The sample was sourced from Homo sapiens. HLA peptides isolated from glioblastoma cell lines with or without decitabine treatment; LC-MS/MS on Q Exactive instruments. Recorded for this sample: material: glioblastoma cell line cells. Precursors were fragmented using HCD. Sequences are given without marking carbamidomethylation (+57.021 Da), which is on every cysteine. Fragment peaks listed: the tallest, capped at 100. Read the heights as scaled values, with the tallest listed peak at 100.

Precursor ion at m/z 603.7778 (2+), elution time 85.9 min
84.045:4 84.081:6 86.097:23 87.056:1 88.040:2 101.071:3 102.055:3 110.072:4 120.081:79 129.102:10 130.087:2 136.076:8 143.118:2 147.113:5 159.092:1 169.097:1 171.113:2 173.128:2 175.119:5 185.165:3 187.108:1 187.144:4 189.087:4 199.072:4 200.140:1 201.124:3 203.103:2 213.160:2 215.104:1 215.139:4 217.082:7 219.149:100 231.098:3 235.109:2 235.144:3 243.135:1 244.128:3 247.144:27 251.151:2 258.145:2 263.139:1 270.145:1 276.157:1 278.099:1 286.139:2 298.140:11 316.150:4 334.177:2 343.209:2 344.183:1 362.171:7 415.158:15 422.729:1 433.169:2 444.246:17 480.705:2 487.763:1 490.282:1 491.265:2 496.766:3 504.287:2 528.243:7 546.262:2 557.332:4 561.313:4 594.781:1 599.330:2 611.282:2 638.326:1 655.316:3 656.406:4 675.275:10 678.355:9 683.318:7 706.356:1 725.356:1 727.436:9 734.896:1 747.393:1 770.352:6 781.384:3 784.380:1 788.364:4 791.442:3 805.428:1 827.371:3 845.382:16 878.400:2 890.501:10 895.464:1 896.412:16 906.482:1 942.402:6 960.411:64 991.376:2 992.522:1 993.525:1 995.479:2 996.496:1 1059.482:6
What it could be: {"FVDGLM[Oxidation]IHSGD": 0.99}
Mods: oxidation on M6; Matched intensity: 65%; Taxon: Homo sapiens
Ion assignments:
immonium L/I 86.097
immonium D 88.040
immonium H 110.072
immonium F 120.081
int(GL-CO) 143.118
int(GL) 171.113
int(VD-CO) 187.108
int(VD) 215.104
a2 219.149
b2 247.144
int(IH) 251.151
y3 278.099
int(DGL) 286.139
a3 334.177
b3 362.171
y4 415.158
y9²⁺ 480.705
y5 528.243
y6-CH4SO 611.282
y6 675.275
y7-H2O 770.352
y8-CH4SO 781.384
y7 788.364
y8-H2O 827.371
y8 845.382
y9-CH4SO 896.412
y9-H2O 942.402
y9 960.411
y10-CH4SO 995.479
y10 1059.482